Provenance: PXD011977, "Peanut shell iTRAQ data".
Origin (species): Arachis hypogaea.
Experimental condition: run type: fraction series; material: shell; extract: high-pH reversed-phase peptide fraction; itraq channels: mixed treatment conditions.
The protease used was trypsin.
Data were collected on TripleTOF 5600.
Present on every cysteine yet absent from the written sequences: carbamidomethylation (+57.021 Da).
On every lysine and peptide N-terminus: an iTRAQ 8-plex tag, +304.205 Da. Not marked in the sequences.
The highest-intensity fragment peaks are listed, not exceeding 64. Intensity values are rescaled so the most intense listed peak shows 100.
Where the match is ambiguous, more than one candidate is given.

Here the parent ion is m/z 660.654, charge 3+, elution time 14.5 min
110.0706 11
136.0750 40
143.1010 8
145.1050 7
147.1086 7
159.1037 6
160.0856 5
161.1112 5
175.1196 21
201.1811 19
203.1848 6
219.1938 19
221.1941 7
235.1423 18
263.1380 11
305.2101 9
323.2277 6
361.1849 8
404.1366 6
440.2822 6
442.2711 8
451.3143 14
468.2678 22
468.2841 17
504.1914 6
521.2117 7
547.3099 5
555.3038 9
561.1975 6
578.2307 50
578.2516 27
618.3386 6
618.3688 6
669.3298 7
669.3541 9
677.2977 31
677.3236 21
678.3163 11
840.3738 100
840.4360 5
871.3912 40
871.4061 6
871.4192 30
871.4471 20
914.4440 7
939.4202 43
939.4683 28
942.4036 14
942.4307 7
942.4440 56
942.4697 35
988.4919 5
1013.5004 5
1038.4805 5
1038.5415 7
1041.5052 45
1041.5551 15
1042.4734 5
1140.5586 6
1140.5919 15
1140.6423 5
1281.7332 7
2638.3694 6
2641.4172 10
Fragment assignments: 175.1196 [y1 +R], 361.1849 [y3 +GE], 521.2117 [y4 +C], 578.2307 [y5 +G], 677.2977 [y6 +V], 840.3738 [y7 +Y], 939.4202 [y8 +V], 468.2841 [b1 +Y], 555.3038 [b2 +S], 669.3541 [b3 +N], 871.4061 [b5 +SD], 942.4440 [b6 +A], 1041.5052 [b7 +V], 1140.5919 [b8 +V], 504.1914 [y4-NH3], 561.1975 [y5-NH3], 440.2822 [a1], 914.4440 [a6], 235.1423 [int(VY-CO)], 263.1380 [int(VY)], 404.1366 [int(SNSD)], 136.0750 [Imm-Y], 305.2101 [intact tag]
Best hit: YSNSDAVVYVGCGER
ID confidence: 0.99
PTMs: only the fixed ones
Monoisotopic mass: 1978.9361 Da
Bond coverage: 12 of 14
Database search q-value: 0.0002
Species: Arachis hypogaea
Measured neutral mass: 1978.940 Da
Residues the ladder does not order: S4-D5, G13-E14